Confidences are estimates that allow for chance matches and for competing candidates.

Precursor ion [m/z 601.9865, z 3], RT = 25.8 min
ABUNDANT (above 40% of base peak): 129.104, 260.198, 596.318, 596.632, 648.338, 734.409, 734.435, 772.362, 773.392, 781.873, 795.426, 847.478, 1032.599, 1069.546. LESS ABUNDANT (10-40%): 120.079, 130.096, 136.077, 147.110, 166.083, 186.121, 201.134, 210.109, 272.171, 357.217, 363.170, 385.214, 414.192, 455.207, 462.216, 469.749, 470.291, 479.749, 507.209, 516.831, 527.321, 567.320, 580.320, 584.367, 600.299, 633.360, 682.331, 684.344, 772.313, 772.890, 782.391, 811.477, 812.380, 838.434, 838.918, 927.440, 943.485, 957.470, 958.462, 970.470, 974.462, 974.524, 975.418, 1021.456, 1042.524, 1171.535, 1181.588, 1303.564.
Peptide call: KIDQDGDGKITLMELK
Certainty: 99%
PTMs: none | Monoisotopic mass: 1802.9448 Da | Backbone bonds with an ion: 9 of 15 | Protein: EF hand (X801_07012, A0A1S8WS52) | Residues: 48-63 | Protein's organism: Opisthorchis viverrini | Measured neutral mass: 1802.938 Da | Order taken from the database: I2-D3, Q4-D5, G6-D7, G8-K9, L12-E14
Peak annotations:
  129.104 y1-H2O
  147.110 y1
  186.121 y3-H2O++
  260.198 y2
  357.217 b3
  596.318 precursor-NH3+++
  600.299 b5
  633.360 y5
  734.409 y6
  772.362 b7
  772.890 b14++
  773.392 y14-NH3++
  838.434 y15++
  957.470 b9
  1032.599 y9

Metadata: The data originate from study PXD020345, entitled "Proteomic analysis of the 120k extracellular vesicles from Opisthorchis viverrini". Organism: Opisthorchis viverrini. The digestion used trypsin. MS used: TripleTOF 6600.